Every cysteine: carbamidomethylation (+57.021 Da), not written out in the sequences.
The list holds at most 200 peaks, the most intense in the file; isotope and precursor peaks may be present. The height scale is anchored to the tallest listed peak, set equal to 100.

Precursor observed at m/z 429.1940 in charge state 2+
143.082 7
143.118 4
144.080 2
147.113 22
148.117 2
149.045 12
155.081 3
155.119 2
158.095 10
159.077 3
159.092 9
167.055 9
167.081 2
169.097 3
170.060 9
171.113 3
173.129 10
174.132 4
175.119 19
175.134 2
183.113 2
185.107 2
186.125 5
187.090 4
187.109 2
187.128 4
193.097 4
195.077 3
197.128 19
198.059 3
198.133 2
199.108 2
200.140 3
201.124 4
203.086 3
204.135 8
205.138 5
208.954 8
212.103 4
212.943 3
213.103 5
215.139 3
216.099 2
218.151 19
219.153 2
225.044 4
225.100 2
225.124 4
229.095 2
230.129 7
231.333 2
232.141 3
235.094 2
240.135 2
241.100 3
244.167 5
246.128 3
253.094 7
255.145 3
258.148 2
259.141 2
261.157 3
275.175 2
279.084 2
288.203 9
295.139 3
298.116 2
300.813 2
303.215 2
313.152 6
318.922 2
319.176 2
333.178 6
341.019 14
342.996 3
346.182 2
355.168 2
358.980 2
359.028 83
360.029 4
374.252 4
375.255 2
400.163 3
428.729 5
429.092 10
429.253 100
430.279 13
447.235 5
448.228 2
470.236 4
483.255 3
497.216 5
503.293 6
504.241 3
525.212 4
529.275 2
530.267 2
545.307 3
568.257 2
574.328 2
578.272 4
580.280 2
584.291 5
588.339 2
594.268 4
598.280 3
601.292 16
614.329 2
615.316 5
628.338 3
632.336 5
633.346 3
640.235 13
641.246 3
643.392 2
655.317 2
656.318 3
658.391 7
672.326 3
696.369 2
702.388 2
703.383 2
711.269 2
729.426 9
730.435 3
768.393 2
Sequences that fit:
- (pyro)-QEFHDAK, probability 90%
Matched intensity: 12% | Bond coverage: 4 of 6
Assignments: y1 +K (147.113); y2 +A (218.151); y3 +D (333.178); y4 +H (470.236); b4 (525.212); b5 +D (640.235); b6 +A (711.269); y2-H2O (200.140); y2-NH3 (201.124); a4 (497.216); y1 M+1 (148.117); y2 M+1 (219.153)

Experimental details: This sample is of Rattus norvegicus origin. The sample: strain: Sprague-Dawley; material: liver; treatment: none (standard diet alone); dose: 0 mg/kg body weight; medium: standard diet; time: 12 weeks. Proteolysis: trypsin. Mass spectrometer: Q Exactive. Fragmentation method: HCD.